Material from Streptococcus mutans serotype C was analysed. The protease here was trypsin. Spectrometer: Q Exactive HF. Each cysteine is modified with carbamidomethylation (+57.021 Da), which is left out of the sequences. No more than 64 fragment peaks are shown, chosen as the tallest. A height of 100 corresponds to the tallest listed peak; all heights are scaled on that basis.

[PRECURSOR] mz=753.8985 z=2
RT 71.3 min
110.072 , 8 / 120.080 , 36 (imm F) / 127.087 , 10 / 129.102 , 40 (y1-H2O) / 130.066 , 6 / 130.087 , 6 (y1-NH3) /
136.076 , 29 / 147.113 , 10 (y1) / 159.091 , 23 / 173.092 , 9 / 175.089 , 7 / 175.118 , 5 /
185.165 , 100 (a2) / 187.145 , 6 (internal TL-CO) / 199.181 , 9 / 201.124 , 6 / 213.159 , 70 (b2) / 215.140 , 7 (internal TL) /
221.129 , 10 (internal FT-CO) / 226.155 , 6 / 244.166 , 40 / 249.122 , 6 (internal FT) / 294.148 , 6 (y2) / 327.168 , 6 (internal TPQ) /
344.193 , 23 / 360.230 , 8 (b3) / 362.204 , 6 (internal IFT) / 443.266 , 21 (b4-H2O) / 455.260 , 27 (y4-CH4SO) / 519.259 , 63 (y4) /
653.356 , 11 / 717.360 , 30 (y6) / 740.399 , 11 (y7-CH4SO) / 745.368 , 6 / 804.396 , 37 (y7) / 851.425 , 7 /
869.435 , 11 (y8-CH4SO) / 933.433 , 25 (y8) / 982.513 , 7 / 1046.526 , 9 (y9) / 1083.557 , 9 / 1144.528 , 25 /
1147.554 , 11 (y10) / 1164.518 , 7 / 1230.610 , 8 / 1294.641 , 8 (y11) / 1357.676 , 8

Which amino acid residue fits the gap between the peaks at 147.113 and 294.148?
The gap equals 147.035 and corresponds to methionine (M) with oxidation, which has a residue mass of 147.035.

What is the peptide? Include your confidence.
* VIFTLESPTPQM(ox)K	confident, 99%

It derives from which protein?
Peptide ABC transporter substrate-binding protein (IGS65_006550, A0AAX1K1D8), residues 170 to 182.

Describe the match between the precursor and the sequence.
Calc. m/z 753.8973, error +1.6 ppm.

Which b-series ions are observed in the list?
b2 and b3.